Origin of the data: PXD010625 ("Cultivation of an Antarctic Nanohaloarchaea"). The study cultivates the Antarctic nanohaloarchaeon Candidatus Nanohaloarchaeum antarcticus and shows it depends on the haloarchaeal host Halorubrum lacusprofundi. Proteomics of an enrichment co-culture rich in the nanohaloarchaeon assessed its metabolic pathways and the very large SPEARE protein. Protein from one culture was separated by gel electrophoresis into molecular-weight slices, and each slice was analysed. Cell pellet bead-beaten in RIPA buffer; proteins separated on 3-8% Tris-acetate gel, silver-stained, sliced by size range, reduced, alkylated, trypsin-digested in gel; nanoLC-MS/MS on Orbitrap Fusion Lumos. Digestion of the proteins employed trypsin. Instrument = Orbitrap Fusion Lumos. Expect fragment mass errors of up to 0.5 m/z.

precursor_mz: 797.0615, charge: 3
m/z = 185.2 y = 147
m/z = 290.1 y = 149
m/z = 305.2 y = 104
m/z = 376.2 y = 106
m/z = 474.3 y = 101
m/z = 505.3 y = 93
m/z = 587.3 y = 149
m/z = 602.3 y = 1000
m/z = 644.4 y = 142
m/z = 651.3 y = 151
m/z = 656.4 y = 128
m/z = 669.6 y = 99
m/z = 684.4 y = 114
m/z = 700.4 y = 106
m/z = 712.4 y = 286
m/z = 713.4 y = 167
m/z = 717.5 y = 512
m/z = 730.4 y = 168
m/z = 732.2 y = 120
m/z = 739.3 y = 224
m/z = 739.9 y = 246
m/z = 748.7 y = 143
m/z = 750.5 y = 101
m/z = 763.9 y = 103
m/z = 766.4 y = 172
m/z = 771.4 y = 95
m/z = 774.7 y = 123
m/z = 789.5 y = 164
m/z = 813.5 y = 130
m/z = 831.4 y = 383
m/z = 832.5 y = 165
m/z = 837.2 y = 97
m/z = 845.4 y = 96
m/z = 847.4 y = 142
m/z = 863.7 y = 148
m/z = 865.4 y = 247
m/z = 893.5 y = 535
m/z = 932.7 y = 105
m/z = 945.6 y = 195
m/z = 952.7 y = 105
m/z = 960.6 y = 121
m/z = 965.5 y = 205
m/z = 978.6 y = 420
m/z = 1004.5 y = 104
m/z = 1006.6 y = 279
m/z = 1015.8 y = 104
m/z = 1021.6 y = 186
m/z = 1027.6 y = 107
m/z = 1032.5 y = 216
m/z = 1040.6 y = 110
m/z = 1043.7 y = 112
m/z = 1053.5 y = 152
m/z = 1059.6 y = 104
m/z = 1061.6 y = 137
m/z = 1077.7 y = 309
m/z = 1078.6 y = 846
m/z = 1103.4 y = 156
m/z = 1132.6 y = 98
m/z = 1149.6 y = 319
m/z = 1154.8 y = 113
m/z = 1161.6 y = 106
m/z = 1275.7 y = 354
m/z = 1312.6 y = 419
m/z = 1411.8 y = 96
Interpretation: IVDPTGTFFVYAGQYQPEAASK 0.99
Monoisotopic mass: 2388.1638 Da; Precursor mass error: -0.5 ppm; Intensity explained: 54%; Backbone bonds with an ion: 14 of 21; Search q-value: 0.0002
Interpreted peaks:
y6 602.3
y10 1078.6
y8 893.5
b9 978.6
y12 1312.6
b8 831.4
y11 1149.6
b10 1077.7
y7-H2O 712.4
b14-H2O^2+ 739.9
y9 1021.6
y7 730.4
b8 isotope 832.5
a2 185.2
y10-NH3 1061.6
b8-H2O 813.5
b12^2+ or a7 656.4
b9-H2O 960.6
b7 684.4
y4 376.2
y17^2+ 932.7
y9-NH3 1004.5
b10-H2O 1059.6
y3 305.2
y11-NH3 1132.6
y13 1411.8
y5 505.3